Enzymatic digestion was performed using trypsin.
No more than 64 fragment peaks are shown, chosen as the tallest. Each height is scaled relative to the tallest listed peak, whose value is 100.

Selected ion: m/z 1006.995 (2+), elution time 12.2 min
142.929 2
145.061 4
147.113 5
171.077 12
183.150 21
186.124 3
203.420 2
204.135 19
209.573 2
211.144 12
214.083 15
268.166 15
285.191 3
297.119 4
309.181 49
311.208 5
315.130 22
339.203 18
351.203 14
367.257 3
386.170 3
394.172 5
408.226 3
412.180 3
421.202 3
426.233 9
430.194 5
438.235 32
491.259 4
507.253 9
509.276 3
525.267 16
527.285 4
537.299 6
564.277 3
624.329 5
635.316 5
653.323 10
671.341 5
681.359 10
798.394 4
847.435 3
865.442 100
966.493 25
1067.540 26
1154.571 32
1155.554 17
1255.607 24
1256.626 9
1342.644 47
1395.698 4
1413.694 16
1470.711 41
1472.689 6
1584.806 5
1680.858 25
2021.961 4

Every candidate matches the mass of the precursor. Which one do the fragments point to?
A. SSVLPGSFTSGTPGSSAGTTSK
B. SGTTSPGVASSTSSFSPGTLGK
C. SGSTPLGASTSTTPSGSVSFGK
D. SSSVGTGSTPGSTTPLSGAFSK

Which one? C, SGSTPLGASTSTTPSGSVSFGK. b and y ions matched in the spectrum: 2 for A, 4 for B, 19 for C and 3 for D.

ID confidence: 99%
Labelled peaks: 147.113 [y1]; 204.135 [y2]; 351.203 [y3]; 438.235 [y4]; 537.299 [y5]; 624.329 [y6]; 681.359 [y7]; 865.442 [y9]; 966.493 [y10]; 1067.540 [y11]; 1154.571 [y12]; 1255.607 [y13]; 1342.644 [y14]; 1413.694 [y15]; 1470.711 [y16]; 1680.858 [y18]; 145.061 [b2]; 430.194 [b5]; 671.341 [b8]; 186.124 [y2-H2O]; 847.435 [y9-H2O]; 214.083 [b3-H2O]; 315.130 [b4-H2O]; 412.180 [b5-H2O]; 525.267 [b6-H2O]; 653.323 [b8-H2O]; 183.150 [int. PL-CO]; 211.144 [int. PL]; 268.166 [int. PLG]; 339.203 [int. PLGA]; 426.233 [int. PLGAS]; 527.285 [int. PLGAST]